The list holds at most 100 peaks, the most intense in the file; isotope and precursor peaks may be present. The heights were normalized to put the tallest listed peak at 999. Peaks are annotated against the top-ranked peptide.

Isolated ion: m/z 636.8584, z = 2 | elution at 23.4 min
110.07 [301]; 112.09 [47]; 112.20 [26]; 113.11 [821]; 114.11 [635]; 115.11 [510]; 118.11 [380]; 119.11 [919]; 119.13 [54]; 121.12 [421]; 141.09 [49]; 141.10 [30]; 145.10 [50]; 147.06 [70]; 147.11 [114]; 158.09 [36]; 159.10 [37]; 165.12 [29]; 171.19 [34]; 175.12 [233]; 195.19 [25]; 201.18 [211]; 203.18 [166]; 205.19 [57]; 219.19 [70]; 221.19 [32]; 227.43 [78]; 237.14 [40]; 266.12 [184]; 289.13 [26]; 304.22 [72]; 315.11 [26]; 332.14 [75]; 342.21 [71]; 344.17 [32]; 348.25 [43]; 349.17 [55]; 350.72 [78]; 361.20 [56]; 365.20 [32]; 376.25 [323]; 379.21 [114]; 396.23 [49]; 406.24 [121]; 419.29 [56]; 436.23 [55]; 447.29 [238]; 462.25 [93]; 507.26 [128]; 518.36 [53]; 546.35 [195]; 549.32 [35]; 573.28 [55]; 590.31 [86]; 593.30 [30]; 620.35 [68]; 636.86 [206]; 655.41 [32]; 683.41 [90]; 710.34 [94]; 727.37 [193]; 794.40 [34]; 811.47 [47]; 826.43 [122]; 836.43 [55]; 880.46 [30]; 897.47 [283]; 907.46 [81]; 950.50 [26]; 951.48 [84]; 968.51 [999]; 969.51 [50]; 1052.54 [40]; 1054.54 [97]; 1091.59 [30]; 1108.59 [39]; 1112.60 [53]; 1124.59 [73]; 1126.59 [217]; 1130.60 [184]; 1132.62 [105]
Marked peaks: y(1) = 175.12, y(2) = 349.17, y(3) = 462.25, y(4) = 590.31, y(5) = 727.37, y(6) = 826.43, y(7) = 897.47, b(1) = 376.25, b(2) = 447.29, b(3) = 546.35, b(4) = 683.41, b(4)²⁺ = 342.21, b(5) = 811.47, b(5)²⁺ = 406.24, y(1)-NH3 = 158.09, y(2)-NH3 = 332.14, y(4)-NH3 = 573.28, y(5)-NH3 = 710.34, y(7)-NH3 = 880.46, a(1) = 348.25, a(2) = 419.29, a(3) = 518.36, precursor²⁺ = 636.86, VH internal = 237.14, HQ internal = 266.12, AVHQ internal = 436.23, Imm-H = 110.07, Imm-R-NH3 = 112.09, tag reporter = 113.11, tag reporter = 114.11, tag reporter = 115.11, tag reporter = 118.11, tag reporter = 119.11, tag reporter = 121.12
Leading candidate: [iTRAQ8plex]-AAVHQLC[Propionamide]R (confidence 0.90)
Elemental formula: C47[13C]7H93N18[15N]O14S
Error: -4.1 ppm
Share of listed intensity explained: 64%
Cleavages seen: 7 of 7
Residues the ladder does not order: none

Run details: Organism: Capra hircus. The sample: strain: Anhui white goat; material: ovary; itraq mix: prepubertal and pubertal ovaries. The peptides come from proteins digested with trypsin. Mass spectrometer used: Q Exactive HF.